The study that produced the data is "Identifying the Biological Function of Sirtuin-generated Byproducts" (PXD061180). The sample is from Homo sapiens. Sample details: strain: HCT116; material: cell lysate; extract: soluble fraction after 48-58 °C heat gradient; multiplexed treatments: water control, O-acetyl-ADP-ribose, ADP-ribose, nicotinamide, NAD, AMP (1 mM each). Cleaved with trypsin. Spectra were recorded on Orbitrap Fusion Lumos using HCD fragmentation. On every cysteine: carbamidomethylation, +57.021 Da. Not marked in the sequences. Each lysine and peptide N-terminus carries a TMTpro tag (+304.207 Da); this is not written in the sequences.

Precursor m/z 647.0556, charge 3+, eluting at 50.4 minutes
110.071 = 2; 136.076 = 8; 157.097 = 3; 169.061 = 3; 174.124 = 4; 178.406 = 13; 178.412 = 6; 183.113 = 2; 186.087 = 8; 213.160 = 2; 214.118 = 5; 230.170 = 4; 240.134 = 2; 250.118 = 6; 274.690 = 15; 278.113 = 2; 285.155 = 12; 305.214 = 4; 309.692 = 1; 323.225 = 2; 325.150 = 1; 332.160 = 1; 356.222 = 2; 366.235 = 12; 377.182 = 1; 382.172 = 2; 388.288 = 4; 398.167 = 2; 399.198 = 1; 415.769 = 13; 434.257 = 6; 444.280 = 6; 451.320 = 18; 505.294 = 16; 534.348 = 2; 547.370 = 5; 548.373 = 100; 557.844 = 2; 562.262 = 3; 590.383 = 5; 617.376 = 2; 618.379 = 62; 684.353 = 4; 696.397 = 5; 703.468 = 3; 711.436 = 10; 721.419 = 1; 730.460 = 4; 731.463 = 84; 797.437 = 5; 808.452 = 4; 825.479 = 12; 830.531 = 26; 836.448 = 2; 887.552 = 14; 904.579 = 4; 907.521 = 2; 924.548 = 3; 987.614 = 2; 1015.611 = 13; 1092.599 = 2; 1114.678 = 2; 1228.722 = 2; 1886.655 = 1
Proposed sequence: EAIIVGQVNYPK (prob. 99%)
Formula: C77[13C]14H149N17[15N]4O24
Error: +0.7 ppm
Explained intensity: 79%
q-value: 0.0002
Protein's organism: Homo sapiens
Observed mass: 1938.145 Da
Order not shown by the fragments: none
Peaks accounted for:
110.071 = 2 (?); 136.076 = 8 (Imm-Y); 157.097 = 3 (internal-VG); 169.061 = 3 (?); 174.124 = 4 (?); 178.406 = 13 (?); 178.412 = 6 (?); 183.113 = 2 (?); 186.087 = 8 (internal-GQ); 213.160 = 2 (internal-IV); 214.118 = 5 (internal-VN); 230.170 = 4 (?); 240.134 = 2 (?); 250.118 = 6 (internal-NY-CO); 274.690 = 15 (y2^2); 278.113 = 2 (internal-NY); 285.155 = 12 (internal-VGQ); 305.214 = 4 (whole tag); 309.692 = 1 (?); 323.225 = 2 (?); 325.150 = 1 (?); 332.160 = 1 (?); 356.222 = 2 (y3^2); 366.235 = 12 (?); 377.182 = 1 (internal-VNY); 382.172 = 2 (?); 388.288 = 4 (?); 398.167 = 2 (?); 399.198 = 1 (internal-GQVN); 415.769 = 13 (?); 434.257 = 6 (b1); 444.280 = 6 (?); 451.320 = 18 (y1); 505.294 = 16 (b2); 534.348 = 2 (?); 547.370 = 5 (?); 548.373 = 100 (y2); 557.844 = 2 (?); 562.262 = 3 (?); 590.383 = 5 (a3); 617.376 = 2 (?); 618.379 = 62 (b3); 684.353 = 4 (?); 696.397 = 5 (?); 703.468 = 3 (a4); 711.436 = 10 (y3); 721.419 = 1 (?); 730.460 = 4 (?); 731.463 = 84 (b4); 797.437 = 5 (?); 808.452 = 4 (y4-NH3); 825.479 = 12 (y4); 830.531 = 26 (b5); 836.448 = 2 (?); 887.552 = 14 (b6); 904.579 = 4 (?); 907.521 = 2 (y5-NH3); 924.548 = 3 (y5); 987.614 = 2 (a7); 1015.611 = 13 (b7); 1092.599 = 2 (y7-NH3); 1114.678 = 2 (b8); 1228.722 = 2 (b9); 1886.655 = 1 (?)